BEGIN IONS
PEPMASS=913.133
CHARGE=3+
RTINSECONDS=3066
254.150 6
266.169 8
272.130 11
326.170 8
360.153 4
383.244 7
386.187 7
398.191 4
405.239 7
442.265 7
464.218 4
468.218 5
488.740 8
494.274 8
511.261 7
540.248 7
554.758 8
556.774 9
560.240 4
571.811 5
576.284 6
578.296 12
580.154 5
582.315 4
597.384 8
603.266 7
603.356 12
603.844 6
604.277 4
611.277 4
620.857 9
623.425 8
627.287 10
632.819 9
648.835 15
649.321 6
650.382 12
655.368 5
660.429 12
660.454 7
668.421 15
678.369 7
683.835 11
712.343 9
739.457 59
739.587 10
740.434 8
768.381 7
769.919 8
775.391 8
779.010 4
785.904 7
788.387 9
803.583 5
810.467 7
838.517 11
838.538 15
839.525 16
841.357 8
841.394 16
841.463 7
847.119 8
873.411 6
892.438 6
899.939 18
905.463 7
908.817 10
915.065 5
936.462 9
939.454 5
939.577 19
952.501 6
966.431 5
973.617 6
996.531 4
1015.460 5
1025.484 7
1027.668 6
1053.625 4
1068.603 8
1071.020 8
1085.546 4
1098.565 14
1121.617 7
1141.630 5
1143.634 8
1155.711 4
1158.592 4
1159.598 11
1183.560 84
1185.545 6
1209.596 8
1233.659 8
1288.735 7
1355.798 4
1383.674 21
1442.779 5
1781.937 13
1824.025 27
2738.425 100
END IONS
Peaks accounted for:
- 383.24: y3 +VHK
- 597.38: y5 +TL
- 668.42: y6 +A
- 739.46: y7 +A
- 838.52: y8 +V
- 939.58: y9 +T
- 1141.63: y11 +DS
- 620.86: y12²⁺ +V
- 603.27: b6
- 952.50: b9 +HVI
- 1183.56: b11 +C[+57.0215]A
- 648.84: b12²⁺ +L
- 1383.67: b13 +S
- 899.94: b18²⁺
- 1071.02: b22²⁺
- 254.15: b3-H2O
Peptide matches:
1. TVASDEHVIC[+57.0215]ALSGGVDSTVAATLVHK | 90%
Modified residues: carbamidomethylation on C10 | Formula: C116H193N33O41S | Monoisotopic mass: 2736.3752 Da | Bond coverage: 13 of 26 | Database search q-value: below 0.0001

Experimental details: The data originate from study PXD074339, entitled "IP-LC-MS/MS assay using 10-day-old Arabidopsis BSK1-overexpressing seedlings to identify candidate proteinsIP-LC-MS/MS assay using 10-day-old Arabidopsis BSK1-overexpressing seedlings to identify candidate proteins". The sample under study is from Arabidopsis thaliana. Experimental condition: material: seedlings; time: 10 days; extract: anti-GFP immunoprecipitation. Peptides were produced with trypsin as the protease. Spectra were acquired by CID fragmentation; the instrument was timsTOF Pro.